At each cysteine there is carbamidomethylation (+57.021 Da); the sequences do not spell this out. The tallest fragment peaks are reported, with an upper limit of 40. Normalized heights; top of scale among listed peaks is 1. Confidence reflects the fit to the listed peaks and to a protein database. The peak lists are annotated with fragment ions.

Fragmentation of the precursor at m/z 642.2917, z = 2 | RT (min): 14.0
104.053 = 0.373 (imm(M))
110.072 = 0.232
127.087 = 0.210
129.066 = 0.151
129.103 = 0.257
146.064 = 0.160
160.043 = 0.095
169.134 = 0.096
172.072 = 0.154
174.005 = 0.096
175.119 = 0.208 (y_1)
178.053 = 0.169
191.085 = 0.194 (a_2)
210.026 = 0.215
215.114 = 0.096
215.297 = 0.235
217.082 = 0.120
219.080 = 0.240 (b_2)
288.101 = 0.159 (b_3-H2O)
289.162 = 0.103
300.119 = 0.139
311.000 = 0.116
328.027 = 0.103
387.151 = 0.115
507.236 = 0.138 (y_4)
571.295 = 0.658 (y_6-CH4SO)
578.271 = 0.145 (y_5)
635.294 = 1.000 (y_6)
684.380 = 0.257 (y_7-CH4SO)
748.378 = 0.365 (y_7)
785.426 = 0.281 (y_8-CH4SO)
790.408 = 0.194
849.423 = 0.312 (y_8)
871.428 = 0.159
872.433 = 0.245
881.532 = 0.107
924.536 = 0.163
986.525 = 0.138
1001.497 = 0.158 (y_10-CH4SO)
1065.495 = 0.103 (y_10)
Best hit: MSSETIGANM[+15.9949]AR - 99%
Modifications: oxidation on M10; Elemental formula: C49H86N16O20S2; Theoretical neutral mass: 1282.5646 Da; Error: +3.3 ppm; Matched intensity: 54%; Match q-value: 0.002; Source protein: Protein CapL (capL, A0A0S4KYC9); Residues: 100-111; Species: Candidatus Nitrospira; Observed mass: 1282.569 Da

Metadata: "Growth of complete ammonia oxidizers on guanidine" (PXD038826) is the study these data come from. Species sampled: Candidatus Nitrospira inopinata. Digestion protease: trypsin. These are HCD spectra acquired on Q Exactive HF.